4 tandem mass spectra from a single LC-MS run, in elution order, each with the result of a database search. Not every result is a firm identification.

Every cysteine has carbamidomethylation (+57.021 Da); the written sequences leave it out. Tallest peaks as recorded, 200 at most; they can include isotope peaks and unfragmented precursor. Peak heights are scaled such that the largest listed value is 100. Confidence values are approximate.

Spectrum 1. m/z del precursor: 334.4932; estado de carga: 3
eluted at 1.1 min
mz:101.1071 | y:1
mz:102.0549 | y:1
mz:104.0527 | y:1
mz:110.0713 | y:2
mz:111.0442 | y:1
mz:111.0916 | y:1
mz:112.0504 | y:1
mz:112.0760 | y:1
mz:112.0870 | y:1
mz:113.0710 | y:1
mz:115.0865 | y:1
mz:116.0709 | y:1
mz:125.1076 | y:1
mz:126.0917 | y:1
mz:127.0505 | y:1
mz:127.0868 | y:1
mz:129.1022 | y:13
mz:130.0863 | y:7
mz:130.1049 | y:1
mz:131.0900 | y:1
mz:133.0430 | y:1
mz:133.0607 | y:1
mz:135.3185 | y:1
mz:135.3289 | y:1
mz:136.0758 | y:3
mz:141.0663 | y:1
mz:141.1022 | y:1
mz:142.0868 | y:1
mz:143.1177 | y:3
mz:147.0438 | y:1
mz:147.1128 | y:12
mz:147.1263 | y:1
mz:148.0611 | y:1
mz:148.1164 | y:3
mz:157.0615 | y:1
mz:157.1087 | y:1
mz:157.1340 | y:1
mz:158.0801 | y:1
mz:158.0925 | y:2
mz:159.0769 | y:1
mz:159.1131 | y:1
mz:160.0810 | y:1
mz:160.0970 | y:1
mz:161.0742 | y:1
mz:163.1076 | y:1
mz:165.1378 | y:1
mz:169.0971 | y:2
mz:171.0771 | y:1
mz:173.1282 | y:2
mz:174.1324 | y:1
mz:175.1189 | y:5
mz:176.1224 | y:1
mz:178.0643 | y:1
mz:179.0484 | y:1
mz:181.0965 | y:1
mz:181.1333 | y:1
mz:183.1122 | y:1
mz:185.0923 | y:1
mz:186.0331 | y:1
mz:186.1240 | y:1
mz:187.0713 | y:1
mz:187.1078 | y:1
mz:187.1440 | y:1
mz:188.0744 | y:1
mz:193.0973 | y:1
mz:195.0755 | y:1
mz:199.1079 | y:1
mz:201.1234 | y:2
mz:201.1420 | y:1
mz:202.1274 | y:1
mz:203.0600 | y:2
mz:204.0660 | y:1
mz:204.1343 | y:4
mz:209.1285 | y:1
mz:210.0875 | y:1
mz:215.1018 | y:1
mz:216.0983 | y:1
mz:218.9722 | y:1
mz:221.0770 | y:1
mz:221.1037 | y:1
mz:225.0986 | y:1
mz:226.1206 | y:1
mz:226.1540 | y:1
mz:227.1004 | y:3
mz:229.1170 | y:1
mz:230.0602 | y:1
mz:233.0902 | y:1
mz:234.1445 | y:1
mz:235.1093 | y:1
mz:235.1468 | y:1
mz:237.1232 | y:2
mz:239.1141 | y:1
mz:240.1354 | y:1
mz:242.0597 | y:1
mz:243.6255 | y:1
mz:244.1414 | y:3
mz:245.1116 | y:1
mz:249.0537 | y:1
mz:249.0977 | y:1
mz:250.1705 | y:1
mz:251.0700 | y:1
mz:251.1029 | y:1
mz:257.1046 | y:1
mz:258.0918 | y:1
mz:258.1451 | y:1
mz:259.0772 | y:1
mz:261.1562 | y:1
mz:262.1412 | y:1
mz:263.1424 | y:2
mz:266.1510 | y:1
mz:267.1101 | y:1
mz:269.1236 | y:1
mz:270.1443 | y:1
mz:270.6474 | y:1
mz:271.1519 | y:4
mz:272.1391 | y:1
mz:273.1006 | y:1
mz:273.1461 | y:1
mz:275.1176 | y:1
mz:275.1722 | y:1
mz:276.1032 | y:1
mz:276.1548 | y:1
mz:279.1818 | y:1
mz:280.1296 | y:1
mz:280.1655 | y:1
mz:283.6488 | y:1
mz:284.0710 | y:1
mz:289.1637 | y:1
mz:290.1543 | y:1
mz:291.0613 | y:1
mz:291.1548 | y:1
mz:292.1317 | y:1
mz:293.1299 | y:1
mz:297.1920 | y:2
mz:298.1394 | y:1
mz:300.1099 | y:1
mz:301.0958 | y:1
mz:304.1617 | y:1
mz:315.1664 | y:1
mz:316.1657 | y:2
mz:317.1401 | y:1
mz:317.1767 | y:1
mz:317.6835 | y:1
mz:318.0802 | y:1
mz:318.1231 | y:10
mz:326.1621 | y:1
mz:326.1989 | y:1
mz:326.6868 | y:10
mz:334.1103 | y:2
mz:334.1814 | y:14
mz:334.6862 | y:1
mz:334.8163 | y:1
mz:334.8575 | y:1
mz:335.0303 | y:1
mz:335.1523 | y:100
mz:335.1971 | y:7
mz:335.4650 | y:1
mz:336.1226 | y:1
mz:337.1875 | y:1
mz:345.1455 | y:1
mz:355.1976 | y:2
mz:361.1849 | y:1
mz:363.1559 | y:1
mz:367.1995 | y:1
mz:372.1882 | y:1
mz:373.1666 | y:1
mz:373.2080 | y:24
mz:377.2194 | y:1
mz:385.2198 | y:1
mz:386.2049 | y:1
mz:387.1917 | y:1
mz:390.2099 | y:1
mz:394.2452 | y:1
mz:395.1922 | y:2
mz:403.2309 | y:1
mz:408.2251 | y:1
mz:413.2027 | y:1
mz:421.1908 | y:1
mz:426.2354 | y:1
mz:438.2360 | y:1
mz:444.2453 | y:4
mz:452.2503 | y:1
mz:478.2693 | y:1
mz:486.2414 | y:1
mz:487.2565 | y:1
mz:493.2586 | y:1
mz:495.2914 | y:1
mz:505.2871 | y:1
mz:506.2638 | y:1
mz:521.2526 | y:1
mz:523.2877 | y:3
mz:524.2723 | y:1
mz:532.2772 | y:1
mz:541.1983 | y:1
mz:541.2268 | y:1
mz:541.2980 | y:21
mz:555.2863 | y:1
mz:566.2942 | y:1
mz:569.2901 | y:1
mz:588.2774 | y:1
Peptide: EEMPAAPEK, 0.45
Precursor neutral mass: 1000.458 Da
Identified fragments: immonium K = 101.1071, a1 = 102.0549, immonium M = 104.0527, y1-H2O = 129.1022, y1-NH3 = 130.0863, y1-H2O+i = 130.1049, y1-NH3+i = 131.0900, y1 = 147.1128, y1+i = 148.1164, y3(2+) = 187.1078, int. PAA = 240.1354, y5(2+) = 258.1451, y2 = 276.1548, int. APE-H2O = 280.1296, int. APE = 298.1394, int. PAAP = 337.1875, y3-H2O = 355.1976, y7(2+) = 372.1882, y3 = 373.2080, y4-H2O = 426.2354, y4 = 444.2453

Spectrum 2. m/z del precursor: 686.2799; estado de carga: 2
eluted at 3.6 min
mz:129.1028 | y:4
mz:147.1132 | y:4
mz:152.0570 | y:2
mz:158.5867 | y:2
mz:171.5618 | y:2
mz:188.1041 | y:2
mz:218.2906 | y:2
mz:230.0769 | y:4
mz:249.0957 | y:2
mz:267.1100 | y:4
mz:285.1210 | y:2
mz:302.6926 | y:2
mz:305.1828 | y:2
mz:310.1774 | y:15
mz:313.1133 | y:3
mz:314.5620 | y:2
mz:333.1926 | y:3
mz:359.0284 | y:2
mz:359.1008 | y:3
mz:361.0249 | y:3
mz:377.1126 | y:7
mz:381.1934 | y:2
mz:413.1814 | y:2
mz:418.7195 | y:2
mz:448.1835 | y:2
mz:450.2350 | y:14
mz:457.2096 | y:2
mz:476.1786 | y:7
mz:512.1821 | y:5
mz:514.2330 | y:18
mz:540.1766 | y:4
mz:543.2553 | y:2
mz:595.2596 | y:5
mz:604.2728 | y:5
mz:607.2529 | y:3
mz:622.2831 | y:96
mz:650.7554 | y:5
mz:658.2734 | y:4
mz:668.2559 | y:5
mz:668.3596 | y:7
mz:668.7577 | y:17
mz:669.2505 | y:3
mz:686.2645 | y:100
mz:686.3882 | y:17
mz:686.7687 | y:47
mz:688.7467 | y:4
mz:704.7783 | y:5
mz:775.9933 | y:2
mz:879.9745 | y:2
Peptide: unidentified
Precursor neutral mass: 1370.545 Da

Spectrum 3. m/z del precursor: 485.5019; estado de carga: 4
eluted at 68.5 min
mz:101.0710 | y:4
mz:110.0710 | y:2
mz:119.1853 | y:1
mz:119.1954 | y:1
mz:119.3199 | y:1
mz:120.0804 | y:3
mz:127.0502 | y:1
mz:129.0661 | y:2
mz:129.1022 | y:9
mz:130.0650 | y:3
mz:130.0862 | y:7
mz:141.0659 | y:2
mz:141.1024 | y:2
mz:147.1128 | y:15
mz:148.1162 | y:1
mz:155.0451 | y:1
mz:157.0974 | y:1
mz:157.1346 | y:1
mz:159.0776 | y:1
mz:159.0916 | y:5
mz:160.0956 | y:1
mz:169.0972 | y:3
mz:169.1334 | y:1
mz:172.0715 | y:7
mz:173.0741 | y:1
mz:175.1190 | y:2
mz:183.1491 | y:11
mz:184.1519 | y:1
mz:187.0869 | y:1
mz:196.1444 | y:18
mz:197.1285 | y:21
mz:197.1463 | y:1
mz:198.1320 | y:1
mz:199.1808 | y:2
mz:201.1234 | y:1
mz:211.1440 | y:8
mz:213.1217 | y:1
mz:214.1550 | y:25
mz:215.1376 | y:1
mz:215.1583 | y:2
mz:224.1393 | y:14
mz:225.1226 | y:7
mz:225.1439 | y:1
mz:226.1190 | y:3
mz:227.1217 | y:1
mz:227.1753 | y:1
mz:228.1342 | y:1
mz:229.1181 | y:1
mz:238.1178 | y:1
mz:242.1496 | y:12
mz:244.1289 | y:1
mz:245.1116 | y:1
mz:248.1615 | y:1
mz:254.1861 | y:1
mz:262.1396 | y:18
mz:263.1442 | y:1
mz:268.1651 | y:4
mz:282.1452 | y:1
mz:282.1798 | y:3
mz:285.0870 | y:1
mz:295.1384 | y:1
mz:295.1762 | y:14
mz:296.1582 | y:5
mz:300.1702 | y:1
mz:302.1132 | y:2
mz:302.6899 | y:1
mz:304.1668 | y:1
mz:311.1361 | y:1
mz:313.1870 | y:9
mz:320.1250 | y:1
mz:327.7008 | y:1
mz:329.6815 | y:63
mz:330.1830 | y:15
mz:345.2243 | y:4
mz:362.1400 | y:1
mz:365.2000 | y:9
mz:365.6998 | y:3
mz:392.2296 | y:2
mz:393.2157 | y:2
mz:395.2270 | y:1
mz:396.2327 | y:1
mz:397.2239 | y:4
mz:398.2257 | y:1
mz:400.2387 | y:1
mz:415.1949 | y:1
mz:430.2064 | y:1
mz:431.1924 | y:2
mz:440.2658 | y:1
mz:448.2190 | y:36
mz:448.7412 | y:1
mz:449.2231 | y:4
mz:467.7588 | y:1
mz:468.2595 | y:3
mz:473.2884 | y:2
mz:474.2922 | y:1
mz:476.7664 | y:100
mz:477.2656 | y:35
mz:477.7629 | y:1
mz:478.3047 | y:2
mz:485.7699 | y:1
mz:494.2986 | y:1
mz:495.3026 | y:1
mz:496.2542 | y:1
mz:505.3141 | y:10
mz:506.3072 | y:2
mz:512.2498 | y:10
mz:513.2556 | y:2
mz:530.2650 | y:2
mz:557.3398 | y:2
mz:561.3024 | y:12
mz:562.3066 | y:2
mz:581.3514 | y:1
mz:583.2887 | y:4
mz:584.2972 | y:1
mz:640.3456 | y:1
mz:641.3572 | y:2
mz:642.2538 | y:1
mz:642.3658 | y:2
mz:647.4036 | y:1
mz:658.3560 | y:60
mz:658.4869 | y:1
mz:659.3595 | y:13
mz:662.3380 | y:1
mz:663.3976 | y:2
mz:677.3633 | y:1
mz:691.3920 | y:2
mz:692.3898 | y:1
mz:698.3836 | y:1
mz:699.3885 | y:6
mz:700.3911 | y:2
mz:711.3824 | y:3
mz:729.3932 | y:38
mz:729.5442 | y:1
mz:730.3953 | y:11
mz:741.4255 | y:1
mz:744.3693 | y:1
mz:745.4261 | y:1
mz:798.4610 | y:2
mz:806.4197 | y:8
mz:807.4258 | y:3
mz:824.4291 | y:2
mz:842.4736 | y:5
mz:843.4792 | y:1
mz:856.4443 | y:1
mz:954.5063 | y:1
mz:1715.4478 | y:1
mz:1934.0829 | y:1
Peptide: unidentified
Precursor neutral mass: 1937.978 Da

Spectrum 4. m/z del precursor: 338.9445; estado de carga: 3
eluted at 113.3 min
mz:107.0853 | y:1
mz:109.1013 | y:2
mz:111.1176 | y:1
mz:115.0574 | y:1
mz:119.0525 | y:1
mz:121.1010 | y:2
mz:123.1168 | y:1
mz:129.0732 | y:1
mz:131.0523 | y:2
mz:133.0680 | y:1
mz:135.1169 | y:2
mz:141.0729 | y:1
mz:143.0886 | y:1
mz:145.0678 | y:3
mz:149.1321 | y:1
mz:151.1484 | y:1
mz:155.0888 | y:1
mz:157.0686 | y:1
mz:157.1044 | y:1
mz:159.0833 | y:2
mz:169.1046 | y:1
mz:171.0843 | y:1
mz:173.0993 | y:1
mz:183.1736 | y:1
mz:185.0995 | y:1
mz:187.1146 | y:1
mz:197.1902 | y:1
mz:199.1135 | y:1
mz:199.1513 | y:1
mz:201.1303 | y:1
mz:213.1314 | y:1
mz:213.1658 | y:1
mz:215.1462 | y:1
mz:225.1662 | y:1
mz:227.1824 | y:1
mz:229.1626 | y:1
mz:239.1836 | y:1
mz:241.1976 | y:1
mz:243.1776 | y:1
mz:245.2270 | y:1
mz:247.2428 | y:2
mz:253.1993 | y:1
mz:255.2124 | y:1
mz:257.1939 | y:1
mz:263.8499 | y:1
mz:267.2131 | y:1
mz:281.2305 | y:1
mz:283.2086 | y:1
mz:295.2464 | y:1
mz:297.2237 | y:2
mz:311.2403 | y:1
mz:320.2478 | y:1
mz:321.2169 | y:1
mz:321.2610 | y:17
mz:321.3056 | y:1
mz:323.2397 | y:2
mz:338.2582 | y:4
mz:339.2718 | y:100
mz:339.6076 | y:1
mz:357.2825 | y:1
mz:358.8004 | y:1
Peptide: unidentified
Precursor neutral mass: 1013.812 Da

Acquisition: Organisms in this study: Homo sapiens and Mus musculus. Experimental condition: material: pancreatic islets. The protease used was trypsin. Fragmentation by HCD; spectra measured on Q Exactive.